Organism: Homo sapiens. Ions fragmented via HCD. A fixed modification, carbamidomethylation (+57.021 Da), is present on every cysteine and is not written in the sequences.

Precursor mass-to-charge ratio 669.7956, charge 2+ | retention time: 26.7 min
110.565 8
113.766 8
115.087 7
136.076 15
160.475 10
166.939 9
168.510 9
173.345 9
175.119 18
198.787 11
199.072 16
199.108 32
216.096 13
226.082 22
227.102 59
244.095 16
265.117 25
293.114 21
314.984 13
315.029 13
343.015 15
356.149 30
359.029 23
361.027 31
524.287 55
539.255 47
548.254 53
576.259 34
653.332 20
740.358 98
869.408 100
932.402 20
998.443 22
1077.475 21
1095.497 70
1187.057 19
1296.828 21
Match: ENPEESEYSVR (0.99)
Monoisotopic mass: 1337.5735 Da
Precursor error: +2.3 ppm
Intensity explained: 73%
Matched peaks: y1 = 175.119 | y4 = 524.287 | y5 = 653.332 | y6 = 740.358 | y7 = 869.408 | y8 = 998.443 | y9 = 1095.497 | y9^2 = 548.254 | b2 = 244.095 | y9-H2O = 1077.475 | y9-H2O^2 = 539.255 | b2-H2O = 226.082 | a2 = 216.096 | internal PE-CO = 199.108 | internal PE = 227.102 | internal EY-CO = 265.117 | internal EY = 293.114 | internal PEE = 356.149 | imm(Y) = 136.076